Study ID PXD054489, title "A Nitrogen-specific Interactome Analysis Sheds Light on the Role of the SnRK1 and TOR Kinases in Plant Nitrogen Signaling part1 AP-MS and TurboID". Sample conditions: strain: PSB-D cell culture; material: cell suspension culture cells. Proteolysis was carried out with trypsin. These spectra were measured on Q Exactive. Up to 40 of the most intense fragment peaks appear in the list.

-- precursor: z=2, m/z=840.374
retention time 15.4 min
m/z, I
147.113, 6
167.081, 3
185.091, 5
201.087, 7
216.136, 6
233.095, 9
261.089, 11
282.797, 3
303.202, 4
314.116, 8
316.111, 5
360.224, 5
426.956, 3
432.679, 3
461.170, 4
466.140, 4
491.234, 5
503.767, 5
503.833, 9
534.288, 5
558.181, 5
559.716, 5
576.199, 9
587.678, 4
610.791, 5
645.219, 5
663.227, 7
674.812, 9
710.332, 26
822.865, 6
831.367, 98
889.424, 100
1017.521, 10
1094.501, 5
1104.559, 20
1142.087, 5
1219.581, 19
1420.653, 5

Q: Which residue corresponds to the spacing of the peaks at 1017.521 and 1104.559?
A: Gap 87.038: serine (S), residue mass 87.032.

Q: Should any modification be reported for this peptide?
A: No modification to report.

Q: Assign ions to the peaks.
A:
147.113 → y1 +K
303.202 → y3 +GV
360.224 → y4 +G
534.288 → y6 +SS
889.424 → y9 +PEE
1017.521 → y10 +K
1104.559 → y11 +S
1219.581 → y12 +D
674.812 → y13++ +E
710.332 → y14++ +A
261.089 → b2 +EM
461.170 → b4 +AE
576.199 → b5 +D
663.227 → b6 +S
314.116 → b3-H2O
558.181 → b5-H2O
645.219 → b6-H2O
233.095 → a2
831.367 → precursor-H2O++
201.087 → int. AE
216.136 → int. SK
316.111 → int. AED

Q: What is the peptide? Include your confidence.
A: EMAEDSKPEESSGGVK (almost certain)

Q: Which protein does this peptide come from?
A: T6D22.8 (Q9LN08), residues 957 to 972; the same sequence is also encoded elsewhere (other genes: 3).

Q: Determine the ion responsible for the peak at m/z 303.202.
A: Assignment for m/z 303.202: y3, i.e. the last 3 residues (GVK), charge 1+.